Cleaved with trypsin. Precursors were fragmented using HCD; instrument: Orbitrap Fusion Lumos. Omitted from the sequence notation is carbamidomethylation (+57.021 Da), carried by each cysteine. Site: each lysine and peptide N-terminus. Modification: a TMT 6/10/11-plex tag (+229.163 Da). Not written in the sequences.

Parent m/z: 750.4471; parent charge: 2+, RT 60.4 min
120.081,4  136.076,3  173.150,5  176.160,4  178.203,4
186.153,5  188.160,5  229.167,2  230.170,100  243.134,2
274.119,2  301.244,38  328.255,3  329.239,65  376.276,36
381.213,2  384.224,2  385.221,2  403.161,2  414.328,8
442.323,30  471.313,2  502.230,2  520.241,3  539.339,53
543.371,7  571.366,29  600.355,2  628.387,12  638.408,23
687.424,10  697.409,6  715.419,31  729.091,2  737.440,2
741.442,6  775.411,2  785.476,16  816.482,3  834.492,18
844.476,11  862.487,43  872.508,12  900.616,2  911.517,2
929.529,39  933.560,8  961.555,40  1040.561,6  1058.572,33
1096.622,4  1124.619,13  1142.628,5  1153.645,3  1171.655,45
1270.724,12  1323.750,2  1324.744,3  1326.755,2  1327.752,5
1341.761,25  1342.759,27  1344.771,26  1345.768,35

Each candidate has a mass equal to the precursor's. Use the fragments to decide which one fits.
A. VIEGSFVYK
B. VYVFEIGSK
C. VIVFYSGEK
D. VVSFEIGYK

A.

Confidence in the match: confident
Fragment matches: whole tag 230.17, b1+ 329.24, y2+ 539.34, y8+ 1171.66, b6+ 862.49, b7+ 961.56, y6+ 929.53, a1+ 301.24, y1+ 376.28, y7+ 1058.57, b5+ 715.42, b2+ 442.32, b3+ 571.37, y3+ 638.41, a6+ 834.49, y4+ 785.48, b8+ 1124.62, b4+ 628.39, y5+ 872.51, b6-H2O+ 844.48, a5+ 687.42, a7+ 933.56, a2+ 414.33, a3+ 543.37, b5-H2O+ 697.41, y7-H2O+ 1040.56, precursor-H2O++ 741.44, a8+ 1096.62, immonium F 120.08, immonium Y 136.08, y8-H2O+ 1153.65, internal-IE 243.13, y6-H2O+ 911.52